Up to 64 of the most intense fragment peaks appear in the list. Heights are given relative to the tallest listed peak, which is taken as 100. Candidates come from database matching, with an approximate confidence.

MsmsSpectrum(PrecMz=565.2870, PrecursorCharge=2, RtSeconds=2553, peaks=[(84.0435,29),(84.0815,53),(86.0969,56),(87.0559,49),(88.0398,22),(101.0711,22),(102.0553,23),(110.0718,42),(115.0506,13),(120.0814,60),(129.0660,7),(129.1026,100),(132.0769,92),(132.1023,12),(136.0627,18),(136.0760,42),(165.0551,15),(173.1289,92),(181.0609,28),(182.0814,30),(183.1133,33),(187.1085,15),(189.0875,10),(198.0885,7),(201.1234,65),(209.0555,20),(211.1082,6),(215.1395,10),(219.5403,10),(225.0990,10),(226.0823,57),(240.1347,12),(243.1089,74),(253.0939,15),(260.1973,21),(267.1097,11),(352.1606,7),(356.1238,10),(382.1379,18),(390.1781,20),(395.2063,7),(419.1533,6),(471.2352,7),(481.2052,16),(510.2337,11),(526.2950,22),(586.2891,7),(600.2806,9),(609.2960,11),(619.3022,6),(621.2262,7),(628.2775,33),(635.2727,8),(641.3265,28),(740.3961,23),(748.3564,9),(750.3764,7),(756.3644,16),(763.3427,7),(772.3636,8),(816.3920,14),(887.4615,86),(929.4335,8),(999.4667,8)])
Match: NQFVDHEKI, near certain
Mods: none
Formula: C50H76N14O16
Calculated monoisotopic mass: 1128.5564 Da
Precursor error: +2.7 ppm
Matched intensity: 48%
Bonds covered: 6 of 8
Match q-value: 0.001
Order not fixed by the main ion series: N1-Q2, H6-E7
Annotation: y7 (887.4615) | b2 (243.1089) | immonium F (120.0814) | b2-NH3 (226.0823) | immonium L/I (86.0969) | immonium K-NH3 (84.0815) | a1 (87.0559) | immonium H (110.0718) | immonium E-H2O (84.0435) | y5 (641.3265) | y6 (740.3961) | immonium E (102.0553) | y4 (526.2950) | immonium Q (101.0711) | immonium D (88.0398) | y2 (260.1973) | b3 (390.1781) | internal-DHE (382.1379) | internal-VDHE (481.2052) | y1 (132.1023) | internal-DHEK (510.2337) | b2-H2O (225.0990) | internal-HEK (395.2063) | internal-VDH (352.1606) | b4-H2O (471.2352)

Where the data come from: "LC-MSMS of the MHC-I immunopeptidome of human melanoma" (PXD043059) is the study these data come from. Sample origin: Homo sapiens. Sample conditions: extract: MHC class I immunoprecipitated peptides. Protease: none. Tandem mass spectra were obtained on orbitrap.